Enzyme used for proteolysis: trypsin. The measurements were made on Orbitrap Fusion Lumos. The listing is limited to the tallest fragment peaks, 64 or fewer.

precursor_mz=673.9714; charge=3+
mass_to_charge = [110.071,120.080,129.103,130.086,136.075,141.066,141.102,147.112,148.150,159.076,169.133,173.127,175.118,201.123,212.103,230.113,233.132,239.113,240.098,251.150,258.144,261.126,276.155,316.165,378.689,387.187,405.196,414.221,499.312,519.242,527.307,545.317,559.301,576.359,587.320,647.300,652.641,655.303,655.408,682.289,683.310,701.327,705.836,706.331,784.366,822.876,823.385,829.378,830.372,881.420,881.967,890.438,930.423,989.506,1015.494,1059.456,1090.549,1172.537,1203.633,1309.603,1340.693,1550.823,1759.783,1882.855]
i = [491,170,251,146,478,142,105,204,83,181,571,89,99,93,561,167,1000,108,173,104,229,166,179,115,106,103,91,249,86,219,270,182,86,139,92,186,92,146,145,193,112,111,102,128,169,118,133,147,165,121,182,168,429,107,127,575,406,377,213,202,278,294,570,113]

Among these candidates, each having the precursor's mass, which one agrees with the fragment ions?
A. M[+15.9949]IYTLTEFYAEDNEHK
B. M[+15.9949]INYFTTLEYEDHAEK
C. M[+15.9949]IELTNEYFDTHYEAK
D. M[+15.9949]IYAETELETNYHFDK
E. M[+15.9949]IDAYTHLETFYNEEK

Best fit: E
Matched ions (b and y): 4 for A, 5 for B, 3 for C, 4 for D and 14 for E.

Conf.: 99%
Labelled peaks:
y1	147.112
y2	276.155
y3	405.196
y4	519.242
y6	829.378
y7	930.423
y8	1059.456
y9	1172.537
y10	1309.603
y10²⁺	655.303
y11²⁺	705.836
y13²⁺	822.876
y14	1759.783
b2	261.126
y1-H2O	129.103
y1-NH3	130.086
y2-H2O	258.144
y3-H2O	387.187
b6-CH4SO	647.300
b7-CH4SO	784.366
a2	233.132
precursor-CH4SO³⁺	652.641
int(TH)	239.113
int(HL)	251.150
immonium H	110.071
immonium F	120.080
immonium Y	136.075
y11²⁺ M+1	706.331
y13²⁺ M+1	823.385